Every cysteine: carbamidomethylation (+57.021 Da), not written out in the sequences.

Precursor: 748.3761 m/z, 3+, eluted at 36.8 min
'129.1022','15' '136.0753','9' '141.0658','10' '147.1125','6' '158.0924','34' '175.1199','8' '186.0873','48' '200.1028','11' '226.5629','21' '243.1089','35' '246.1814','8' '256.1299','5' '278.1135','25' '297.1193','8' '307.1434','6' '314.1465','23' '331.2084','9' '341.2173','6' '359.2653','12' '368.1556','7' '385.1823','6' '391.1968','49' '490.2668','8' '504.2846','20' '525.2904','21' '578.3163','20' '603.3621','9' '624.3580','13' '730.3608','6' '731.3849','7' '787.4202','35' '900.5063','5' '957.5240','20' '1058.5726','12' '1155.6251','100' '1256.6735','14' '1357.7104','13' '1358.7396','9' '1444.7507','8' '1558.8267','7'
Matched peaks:
y11	1155.63
b2	186.09
b3	243.11
y7	787.42
a2	158.09
b4	314.15
y5	525.29
y11^2	578.32
y9	957.52
y12	1256.67
y6	624.36
y13	1357.71
y10	1058.57
int. AQ	200.10
immonium Y	136.08
y3	331.21
b4-17	297.12
y14	1444.75
y1	175.12
b5-17	368.16
b5	385.18
y8	900.51
int. PTG	256.13
Suggested sequence: NAGAATAQNSTTPTGIYVGHGVR
Reliability: 0.99
Modified residues: none
Formula: C94H151N31O33
Precursor error: -1.2 ppm
Intensity explained: 67%
From protein: Flagellar basal-body rod protein FlgG (Ferpe_1321, H9UD05)
Residues: 51-73
Species: Fervidobacterium pennivorans
Precursor neutral mass: 2242.106 Da

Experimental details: The sample is from Fervidobacterium pennivorans DSM 9078. Sample details: strain: DSM 9078; genome: CP003260. Digestion enzyme: trypsin. Mass spectrometer: Orbitrap Exploris 480.